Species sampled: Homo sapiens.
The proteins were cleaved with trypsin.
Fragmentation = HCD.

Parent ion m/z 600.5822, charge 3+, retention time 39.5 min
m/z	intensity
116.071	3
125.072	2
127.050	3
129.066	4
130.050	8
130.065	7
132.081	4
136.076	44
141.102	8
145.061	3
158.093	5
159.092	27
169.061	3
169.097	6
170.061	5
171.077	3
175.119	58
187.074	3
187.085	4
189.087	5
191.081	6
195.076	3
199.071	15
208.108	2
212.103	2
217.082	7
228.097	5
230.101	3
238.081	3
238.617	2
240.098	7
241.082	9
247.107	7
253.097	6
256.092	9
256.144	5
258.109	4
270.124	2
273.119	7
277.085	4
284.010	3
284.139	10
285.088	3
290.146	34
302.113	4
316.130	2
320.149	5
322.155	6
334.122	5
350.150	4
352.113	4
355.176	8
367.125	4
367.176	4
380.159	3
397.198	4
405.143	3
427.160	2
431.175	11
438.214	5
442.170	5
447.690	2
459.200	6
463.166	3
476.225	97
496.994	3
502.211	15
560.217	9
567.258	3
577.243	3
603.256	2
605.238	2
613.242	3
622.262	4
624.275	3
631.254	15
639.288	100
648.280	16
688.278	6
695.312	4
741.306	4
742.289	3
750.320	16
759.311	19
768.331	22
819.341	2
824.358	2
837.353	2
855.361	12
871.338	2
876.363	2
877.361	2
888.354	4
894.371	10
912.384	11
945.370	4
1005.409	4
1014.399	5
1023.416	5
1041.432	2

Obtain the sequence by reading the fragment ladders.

Charge 3+ and m/z 600.5822 put the neutral mass of the precursor at 1798.725 Da.

From a start of water plus a proton (19.018), the y ions read from the C-terminal end:
y1 175.119: +156.101 = R
y2 290.146: +115.027 = D
y3 476.225: +186.079 = W
y4 639.288: +163.063 = Y
y5 768.331: +129.043 = E
y6 855.361: +87.030 = S
y7 912.384: +57.023 = G
y8 1041.432: +129.048 = E
What is left from the last y ion to MH+: 758.30 = a stretch of undetermined residues

b fragments, read from the N-terminus, starting with one proton (1.007):
b2 169.097: +168.090 = a mass that would fit A + P
b3 355.176: +186.079 = W
b4 502.211: +147.035 = M(+15.99)
b5 631.254: +129.043 = E
b6 759.311: +128.057 = Q
b7 888.354: +129.043 = E
b8 945.370: +57.016 = G

Putting the steps together: <gap 168.090>WM(+15.99)EQEGSEYWDR. This is not a full sequence.

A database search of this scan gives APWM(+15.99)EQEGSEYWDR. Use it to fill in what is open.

168.090 = AP (calculated 168.090)
Its calculated mass is 1798.726 Da, and the precursor gives 1798.725.

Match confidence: near certain
Assigned peaks:
- y1 +R, 175.119
- y2 +D, 290.146
- y3 +W, 476.225
- y3 2+, 238.617
- y4 +Y, 639.288
- y4 2+, 320.149
- y5 +E, 768.331
- y6 +S, 855.361
- y7 +G, 912.384
- y8 +E, 1041.432
- b2 +AP, 169.097
- b3 +W, 355.176
- b4 +M(+15.99), 502.211
- b5 +E, 631.254
- b6 +Q, 759.311
- b7 +E, 888.354
- b8 +G, 945.370
- y1-NH3, 158.093
- y2-NH3, 273.119
- y3-NH3, 459.200
- y3-NH3 2+, 230.101
- y4-NH3, 622.262
- y5-H2O, 750.320
- y6-H2O, 837.353
- y7-H2O, 894.371
- y7-H2O 2+, 447.690
- y8-H2O, 1023.416
- b4-CH4SO, 438.214
- b5-CH4SO, 567.258
- b5-H2O, 613.242
- b6-CH4SO, 695.312
- b6-H2O, 741.306
- b6-NH3, 742.289
- b7-CH4SO, 824.358
- b9-H2O, 1014.399
- a2, 141.102
- a5, 603.256
- internal-GS-H2O, 127.050
- internal-GS, 145.061
- internal-SE-CO, 189.087
- internal-SE-H2O, 199.071
- internal-SE, 217.082
- internal-EQ-H2O, 240.098
- internal-PW-CO, 256.144
- internal-EQ, 258.109
- internal-M(+15.99)E, 277.085
- internal-PW, 284.139
- internal-WD, 302.113
- internal-YW-CO, 322.155
- internal-WM(+15.99), 334.122
- internal-YW, 350.150
- internal-M(+15.99)EQ, 405.143
- internal-PWM(+15.99), 431.175
- internal-WM(+15.99)E, 463.166
- internal-PWM(+15.99)E, 560.217
- internal-PWM(+15.99)EQ, 688.278
- Y immonium, 136.076
- W immonium, 159.092